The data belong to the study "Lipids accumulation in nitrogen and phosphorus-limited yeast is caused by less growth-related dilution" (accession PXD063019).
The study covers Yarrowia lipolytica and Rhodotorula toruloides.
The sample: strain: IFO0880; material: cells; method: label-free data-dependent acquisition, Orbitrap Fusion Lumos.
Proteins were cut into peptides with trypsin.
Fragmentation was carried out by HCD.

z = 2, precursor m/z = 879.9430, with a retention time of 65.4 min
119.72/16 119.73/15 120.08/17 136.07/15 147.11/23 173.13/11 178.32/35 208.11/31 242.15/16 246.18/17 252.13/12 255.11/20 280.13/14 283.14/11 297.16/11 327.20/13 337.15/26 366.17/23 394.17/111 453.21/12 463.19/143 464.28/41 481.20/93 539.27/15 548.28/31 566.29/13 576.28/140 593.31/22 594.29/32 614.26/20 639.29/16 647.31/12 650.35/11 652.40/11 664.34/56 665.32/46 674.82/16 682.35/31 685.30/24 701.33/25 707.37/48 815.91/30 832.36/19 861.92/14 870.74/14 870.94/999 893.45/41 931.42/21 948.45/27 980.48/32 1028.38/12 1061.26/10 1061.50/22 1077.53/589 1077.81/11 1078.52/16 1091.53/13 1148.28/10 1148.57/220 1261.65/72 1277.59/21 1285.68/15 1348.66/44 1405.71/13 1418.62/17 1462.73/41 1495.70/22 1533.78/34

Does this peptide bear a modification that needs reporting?
No, none to report.

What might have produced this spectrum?
QPAGGSLAPSWGGEAFVK
Match probability: 99%

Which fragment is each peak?
y1 = 147.11; y2 = 246.18; y4 = 464.28; y6 = 650.35; y7 = 707.37; y8 = 893.45; y9 = 980.48; y10 = 1077.53; y10²⁺ = 539.27; y11 = 1148.57; y12 = 1261.65; y14 = 1405.71; y15 = 1462.73; y16 = 1533.78; y17²⁺ = 815.91; b3 = 297.16; b8 = 682.35; b2-H2O = 208.11; b3-NH3 = 280.13; b4-NH3 = 337.15; b5-NH3 = 394.17; b6-NH3 = 481.20; b7-H2O = 593.31; b7-NH3 = 594.29; b8-H2O = 664.34; b8-NH3 = 665.32; b12-H2O = 1091.53; b14-H2O = 1277.59; b16-H2O = 1495.70; precursor-H2O²⁺ = 870.94; PAGG internal = 283.14; PSWGGE internal = 614.26; immonium F = 120.08

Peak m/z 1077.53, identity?
Ion y10 is the peak at m/z 1077.53: the last 10 residues (PSWGGEAFVK), charge 1+.